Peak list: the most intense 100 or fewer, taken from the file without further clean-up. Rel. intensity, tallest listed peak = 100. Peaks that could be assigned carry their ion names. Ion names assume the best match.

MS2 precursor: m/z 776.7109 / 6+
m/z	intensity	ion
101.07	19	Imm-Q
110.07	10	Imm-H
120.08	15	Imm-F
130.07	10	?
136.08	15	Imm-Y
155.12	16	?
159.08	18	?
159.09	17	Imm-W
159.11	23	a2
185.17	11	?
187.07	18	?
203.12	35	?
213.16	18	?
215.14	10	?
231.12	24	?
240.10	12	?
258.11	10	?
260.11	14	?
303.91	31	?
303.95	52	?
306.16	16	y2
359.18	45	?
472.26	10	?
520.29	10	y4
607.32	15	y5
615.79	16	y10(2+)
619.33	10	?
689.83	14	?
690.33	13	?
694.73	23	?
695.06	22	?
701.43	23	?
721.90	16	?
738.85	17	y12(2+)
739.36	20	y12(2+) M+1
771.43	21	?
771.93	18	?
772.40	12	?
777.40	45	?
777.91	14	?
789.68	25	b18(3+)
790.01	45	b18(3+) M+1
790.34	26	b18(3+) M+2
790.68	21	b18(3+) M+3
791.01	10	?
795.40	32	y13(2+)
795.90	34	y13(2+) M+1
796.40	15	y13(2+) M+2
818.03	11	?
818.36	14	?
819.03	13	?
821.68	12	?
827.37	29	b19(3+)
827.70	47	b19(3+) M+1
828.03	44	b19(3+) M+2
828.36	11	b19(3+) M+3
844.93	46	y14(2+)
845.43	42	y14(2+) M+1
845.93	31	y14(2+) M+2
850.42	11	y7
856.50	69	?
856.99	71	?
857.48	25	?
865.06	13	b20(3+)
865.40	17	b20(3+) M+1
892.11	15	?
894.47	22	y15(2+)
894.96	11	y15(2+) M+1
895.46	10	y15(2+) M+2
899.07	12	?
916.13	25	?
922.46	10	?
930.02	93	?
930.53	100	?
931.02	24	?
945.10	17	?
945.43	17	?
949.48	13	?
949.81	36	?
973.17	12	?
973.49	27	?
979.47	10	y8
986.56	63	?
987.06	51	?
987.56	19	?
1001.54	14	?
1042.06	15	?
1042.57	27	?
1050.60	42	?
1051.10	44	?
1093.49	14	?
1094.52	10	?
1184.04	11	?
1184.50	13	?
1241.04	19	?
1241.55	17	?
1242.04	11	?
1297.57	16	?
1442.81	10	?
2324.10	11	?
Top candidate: SVNDLRQEEC[Carbamidomethyl]KYWHYDENLLTSSVVIVFHNEGWSTLMR, probability 90%
Formula: C206H308N56O64S2 | Calculated monoisotopic mass: 4654.2009 Da | Precursor mass error: +4.5 ppm | Intensity explained: 32% | Cleavages seen: 13 of 37 | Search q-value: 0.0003 | From protein: N-acetylgalactosaminyltransferase 7 (Galnt7, Q80VA0) | Residues: 188-225 | Species: Mus musculus | Observed mass: 4654.222 Da
Apparently also in the isolation window: VMQLFGLVNTLLANDPTSLRK, charge 3, m/z 777.44; its peaks: b2 231.12, b3 359.18, b4 472.26, b5 619.33, y6 701.43, y9 1001.54

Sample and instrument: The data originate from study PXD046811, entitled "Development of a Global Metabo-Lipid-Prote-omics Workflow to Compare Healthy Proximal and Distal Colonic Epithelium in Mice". Origin (species): Mus musculus. enzyme=trypsin. The measurements used Q Exactive HF-X as the mass spectrometer and HCD for fragmentation.